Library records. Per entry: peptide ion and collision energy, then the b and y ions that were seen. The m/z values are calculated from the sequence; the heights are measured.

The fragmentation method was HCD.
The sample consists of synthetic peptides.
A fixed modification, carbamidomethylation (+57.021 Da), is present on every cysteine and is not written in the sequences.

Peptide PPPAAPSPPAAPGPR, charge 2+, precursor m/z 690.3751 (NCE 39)
175.119 7 y1
195.113 22 b2
272.172 2 y2
333.190 6 y7^2
363.203 14 b4
381.716 46 y8^2
425.233 2 y9^2
426.246 13 y4
434.240 17 b5
473.759 8 y10^2
497.283 4 y5
509.277 6 y11^2
568.320 2 y6
593.322 10 y13^2
618.325 2 b7
641.849 81 y14^2
665.373 13 y7
762.426 31 y8
849.458 12 y9
946.510 100 y10
1017.548 15 y11
1088.585 12 y12
1185.637 44 y13
1282.690 5 y14

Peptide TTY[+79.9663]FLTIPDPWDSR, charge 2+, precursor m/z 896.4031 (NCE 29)
175.119 2 y1
203.103 2 b2
262.151 12 y2
377.178 1 y3
446.132 14 b3
593.201 17 b4
660.310 81 y5
706.285 6 b5
775.337 1 y6
807.332 5 b6
872.390 100 y7
985.474 19 y8
1086.521 32 y9
1199.605 7 y10
1346.674 9 y11

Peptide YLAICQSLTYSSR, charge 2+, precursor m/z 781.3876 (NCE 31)
175.119 10 y1
277.155 68 b2
348.192 59 b3
349.183 12 y3
512.246 9 y4
613.294 16 y5
726.378 8 y6
813.410 42 y7
941.469 60 y8
1101.499 100 y9
1214.583 24 y10
1285.620 38 y11
1387.656 10 b12

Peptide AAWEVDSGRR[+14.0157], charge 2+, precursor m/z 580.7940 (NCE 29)
143.081 9 b2
189.135 99 y1
329.161 46 b3
352.196 51 y6^2
416.717 19 y7^2
458.203 54 b4
489.289 100 y4
509.757 89 y8^2
545.275 37 y9^2
557.272 6 b5
604.316 29 y5
672.299 26 b6
703.385 20 y6
832.427 17 y7
972.453 56 b9

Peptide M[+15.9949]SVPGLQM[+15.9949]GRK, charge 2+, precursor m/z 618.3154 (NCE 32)
147.113 3 y1
235.075 45 b2
334.143 62 b3
360.235 2 y3
403.221 1 y7^2
451.747 56 y8^2
501.282 8 y9^2
507.271 3 y4
635.329 5 y5
748.413 2 y6
805.435 5 y7
902.488 100 y8
1001.556 3 y9
1088.588 1 y10

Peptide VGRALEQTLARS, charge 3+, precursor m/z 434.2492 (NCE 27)
223.640 7 y4^2
249.163 4 b5^2
262.151 9 y2
274.164 7 y5^2
313.198 6 b3
313.685 18 b6^2
333.188 65 y3
377.714 17 b7^2
384.235 7 b4
446.272 86 y4
497.319 31 b5
547.320 100 y5
601.336 28 y11^2
626.362 65 b6
675.378 21 y6
754.421 23 b7
855.468 11 b8

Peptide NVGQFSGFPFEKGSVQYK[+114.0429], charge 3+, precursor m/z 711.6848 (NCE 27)
136.074 2 immonium Y
214.119 73 b2
261.156 55 y1
271.140 12 b3
399.199 9 b4
424.219 61 y2
546.267 6 b5
552.278 11 y3
600.306 1 y9^2
633.299 2 b6
648.833 29 y10^2
651.346 6 y4
722.367 8 y11^2
738.378 5 y5
750.878 10 y12^2
794.394 24 y13^2
795.400 16 y6
837.389 4 b8
867.928 33 y14^2
931.957 12 y15^2
960.468 100 y16^2
1010.002 4 y17^2
1052.537 5 y8
1199.605 3 y9
1296.658 56 y10
1443.727 2 y11
1500.748 3 y12
1587.780 3 y13

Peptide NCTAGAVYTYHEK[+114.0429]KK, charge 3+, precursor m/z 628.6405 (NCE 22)
275.081 36 b2
376.129 5 b3
447.166 3 b4
524.283 1 y7^2
605.814 5 y8^2
619.767 5 b11^2
655.349 7 y9^2
690.867 5 y10^2
719.378 41 y11^2
754.896 46 y12^2
805.420 100 y13^2
885.436 3 y14^2

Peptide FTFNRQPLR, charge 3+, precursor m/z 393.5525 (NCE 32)
175.119 37 y1
249.123 7 b2
288.203 2 y2
335.211 3 y5^2
385.256 24 y3
392.233 12 y6^2
465.767 83 y7^2
513.314 11 y4
516.291 100 y8^2